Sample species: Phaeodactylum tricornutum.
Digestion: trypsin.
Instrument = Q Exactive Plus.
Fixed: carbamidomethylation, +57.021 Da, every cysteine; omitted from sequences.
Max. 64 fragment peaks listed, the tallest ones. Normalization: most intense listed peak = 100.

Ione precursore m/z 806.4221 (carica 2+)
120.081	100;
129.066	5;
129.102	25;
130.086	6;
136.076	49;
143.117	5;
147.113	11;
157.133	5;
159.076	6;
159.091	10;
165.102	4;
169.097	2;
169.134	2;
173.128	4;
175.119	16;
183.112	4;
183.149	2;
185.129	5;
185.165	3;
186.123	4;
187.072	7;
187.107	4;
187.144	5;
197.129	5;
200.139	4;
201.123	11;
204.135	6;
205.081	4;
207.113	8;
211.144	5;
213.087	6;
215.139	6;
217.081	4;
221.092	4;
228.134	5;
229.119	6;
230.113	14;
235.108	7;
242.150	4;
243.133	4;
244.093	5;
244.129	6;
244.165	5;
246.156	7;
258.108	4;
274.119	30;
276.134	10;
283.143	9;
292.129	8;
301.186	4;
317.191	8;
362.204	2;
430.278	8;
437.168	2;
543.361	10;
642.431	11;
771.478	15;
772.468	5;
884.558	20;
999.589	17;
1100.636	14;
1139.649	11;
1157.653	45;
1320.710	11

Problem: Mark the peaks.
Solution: 175.119 (y1 +R) | 246.156 (y2 +A) | 317.191 (y3 +A) | 430.278 (y4 +L) | 543.361 (y5 +I) | 642.431 (y6 +V) | 771.478 (y7 +E) | 884.558 (y8 +L) | 999.589 (y9 +D) | 1100.636 (y10 +T) | 1157.653 (y11 +G) | 1320.710 (y12 +Y) | 292.129 (b3 +GSF) | 1139.649 (y11-H2O) | 274.119 (b3-H2O) | 157.133 (internal LA-CO) | 159.076 (internal GT) | 185.129 (internal LA) | 201.123 (internal DL-CO) | 207.113 (internal SF-CO) | 215.139 (internal LE-CO) | 217.081 (internal TD) | 221.092 (internal YG) | 229.119 (internal DL) | 235.108 (internal SF) | 243.133 (internal LE) | 437.168 (internal YGTD) | 120.081 (imm F) | 136.076 (imm Y)

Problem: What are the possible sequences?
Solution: GSFYGTDLEVILAAR
Estimated confidence: 99%